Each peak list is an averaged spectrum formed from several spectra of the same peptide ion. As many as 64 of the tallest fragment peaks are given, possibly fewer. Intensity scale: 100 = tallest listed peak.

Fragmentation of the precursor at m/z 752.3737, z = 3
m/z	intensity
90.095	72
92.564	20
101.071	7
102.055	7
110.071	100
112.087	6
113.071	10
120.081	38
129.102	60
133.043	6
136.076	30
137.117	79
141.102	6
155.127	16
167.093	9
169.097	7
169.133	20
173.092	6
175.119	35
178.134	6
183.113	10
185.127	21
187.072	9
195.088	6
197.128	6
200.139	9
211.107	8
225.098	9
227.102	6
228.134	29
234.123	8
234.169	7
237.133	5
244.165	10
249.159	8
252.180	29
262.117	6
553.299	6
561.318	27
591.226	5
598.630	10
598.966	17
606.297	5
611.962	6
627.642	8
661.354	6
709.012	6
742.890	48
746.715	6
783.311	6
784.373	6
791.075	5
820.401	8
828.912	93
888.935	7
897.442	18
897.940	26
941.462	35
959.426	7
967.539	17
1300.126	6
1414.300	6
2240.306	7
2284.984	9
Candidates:
  LNFSHGDYAEHGQRIQNLR - fairly confident
Monoisotopic mass: 2254.0992 Da
Protein's organism: Escherichia coli
Order not fixed by the main ion series: L1-N2, G6-D7, A9-E10, H11-L18
Assigned peaks: 101.07 (imm(Q)); 102.06 (imm(E)); 110.07 (imm(H)); 112.09 (imm(R-NH3)); 120.08 (imm(F)); 136.08 (imm(Y)); 167.09 (internal HG-CO); 175.12 (y1); 195.09 (internal HG); 200.14 (a2); 211.11 (b2-NH3); 225.10 (internal SH); 228.13 (b2); 234.12 (internal NF-CO); 262.12 (internal NF); 561.32 (y9++); 627.64 (y16+++); 661.35 (y11++); 742.89 (y12++); 820.40 (y14-NH3++); 828.91 (y14++); 888.94 (y15-NH3++); 897.44 (y15++); 897.94 (y15++ isotope); 967.54 (y8-NH3)

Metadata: The sample was sourced from Escherichia coli. The experiment used HCD for fragmentation.